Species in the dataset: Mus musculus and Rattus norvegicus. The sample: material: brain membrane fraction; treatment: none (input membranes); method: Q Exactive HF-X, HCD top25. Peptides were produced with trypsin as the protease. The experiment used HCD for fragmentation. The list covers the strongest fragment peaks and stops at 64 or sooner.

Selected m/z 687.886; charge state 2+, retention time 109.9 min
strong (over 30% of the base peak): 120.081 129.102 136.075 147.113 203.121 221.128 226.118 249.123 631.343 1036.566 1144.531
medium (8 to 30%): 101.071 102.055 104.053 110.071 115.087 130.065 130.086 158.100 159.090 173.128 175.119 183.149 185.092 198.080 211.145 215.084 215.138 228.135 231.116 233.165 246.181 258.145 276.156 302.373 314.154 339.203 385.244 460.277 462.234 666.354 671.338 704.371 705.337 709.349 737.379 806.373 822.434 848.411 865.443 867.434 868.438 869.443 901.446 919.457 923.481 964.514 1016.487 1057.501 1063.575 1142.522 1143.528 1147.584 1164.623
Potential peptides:
1. IPQLTLNFSDVK 0.99
PTMs: none
Molecular formula: C63H103N15O19
Theoretical neutral mass: 1373.7555 Da
Backbone bonds with an ion: 8 of 11
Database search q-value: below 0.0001
Stretches of unproven order: N7-D10
Assignments:
- y1, 147.113
- y2, 246.181
- y6, 709.349
- y7, 822.434
- y8, 923.481
- y9, 1036.566
- y10, 1164.623
- y11++, 631.343
- b2, 211.145
- b3, 339.203
- y1-H2O, 129.102
- y1-NH3, 130.086
- a2, 183.149
- internal LNFS, 462.234
- imm Q, 101.071
- imm F, 120.081